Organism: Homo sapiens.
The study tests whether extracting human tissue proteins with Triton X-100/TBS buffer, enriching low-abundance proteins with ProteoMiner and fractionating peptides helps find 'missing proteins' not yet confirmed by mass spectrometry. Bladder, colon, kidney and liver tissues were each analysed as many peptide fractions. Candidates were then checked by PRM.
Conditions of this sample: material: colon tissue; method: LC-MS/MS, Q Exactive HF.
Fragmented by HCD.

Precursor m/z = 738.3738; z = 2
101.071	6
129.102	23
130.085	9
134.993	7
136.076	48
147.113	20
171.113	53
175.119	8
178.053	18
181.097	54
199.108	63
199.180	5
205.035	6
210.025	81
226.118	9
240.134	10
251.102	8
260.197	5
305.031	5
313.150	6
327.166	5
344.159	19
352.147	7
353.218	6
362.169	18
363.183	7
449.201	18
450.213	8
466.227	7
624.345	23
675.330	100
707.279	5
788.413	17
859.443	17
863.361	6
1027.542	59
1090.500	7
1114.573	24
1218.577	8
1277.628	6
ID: PTYSPAALPQSSEK
Conf.: 0.99
Modified residues: none | Theoretical neutral mass: 1474.7304 Da | Matched intensity: 77% | Bond coverage: 9 of 13 | Protein match: Ribosomal protein S6 kinase alpha-5 (RPS6KA5, O75582) | Residues: 357-370 | Measured neutral mass: 1474.733 Da
Annotation:
101.071	6 (immonium Q)
129.102	23 (y1-18)
130.085	9 (y1-17)
134.993	7 (none)
136.076	48 (immonium Y)
147.113	20 (y1)
171.113	53 (a2)
175.119	8 (none)
178.053	18 (none)
181.097	54 (b2-18)
199.108	63 (b2)
199.180	5 (none)
205.035	6 (none)
210.025	81 (none)
226.118	9 (internal PQ)
240.134	10 (internal PAA)
251.102	8 (internal YS)
260.197	5 (none)
305.031	5 (none)
313.150	6 (internal PQS)
327.166	5 (internal SPAA)
344.159	19 (b3-18)
352.147	7 (internal TYS)
353.218	6 (internal PAAL)
362.169	18 (b3)
363.183	7 (y3)
449.201	18 (b4)
450.213	8 (y4)
466.227	7 (none)
624.345	23 (none)
675.330	100 (y6)
707.279	5 (none)
788.413	17 (y7)
859.443	17 (y8)
863.361	6 (none)
1027.542	59 (y10)
1090.500	7 (none)
1114.573	24 (y11)
1218.577	8 (none)
1277.628	6 (y12)